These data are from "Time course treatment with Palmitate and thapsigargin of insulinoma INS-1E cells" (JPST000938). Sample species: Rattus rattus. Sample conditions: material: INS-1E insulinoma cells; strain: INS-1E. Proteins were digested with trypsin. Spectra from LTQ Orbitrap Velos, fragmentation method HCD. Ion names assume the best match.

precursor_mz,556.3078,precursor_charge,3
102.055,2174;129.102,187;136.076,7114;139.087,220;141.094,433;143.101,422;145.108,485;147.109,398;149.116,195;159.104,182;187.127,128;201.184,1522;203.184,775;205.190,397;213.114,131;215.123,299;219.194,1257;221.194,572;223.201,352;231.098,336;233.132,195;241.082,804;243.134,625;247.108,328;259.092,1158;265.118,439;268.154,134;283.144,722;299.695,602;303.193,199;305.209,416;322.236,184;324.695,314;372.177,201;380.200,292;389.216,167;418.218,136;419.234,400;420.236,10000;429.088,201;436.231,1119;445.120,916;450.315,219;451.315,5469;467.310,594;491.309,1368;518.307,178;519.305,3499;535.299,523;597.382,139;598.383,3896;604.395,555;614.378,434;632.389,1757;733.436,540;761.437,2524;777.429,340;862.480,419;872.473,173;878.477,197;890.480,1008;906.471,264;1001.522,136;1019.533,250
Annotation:
  102.055 immonium E
  136.076 immonium Y
  243.134 int. LE
  305.209 tag ion
  389.216 y(3)++
  420.236 b(1)+
  451.315 y(1)+
  614.378 y(2)+
  777.429 y(3)+
  862.480 a(5)+
  872.473 b(5)-H2O+
  890.480 b(5)+
  1001.522 y(5)-H2O+
  1019.533 y(5)+
Candidate peptides:
1) (itraq8)-DDLELYYK(itraq8), 0.95
Modified residues: an iTRAQ 8-plex tag on the N-terminus and an iTRAQ 8-plex tag on K8
Molecular formula: C63[13C]14H119N15[15N]2O23
Calculated mass: 1665.9075 Da
Precursor mass error: -3.6 ppm
Intensity explained: 47%
Precursor neutral mass: 1665.902 Da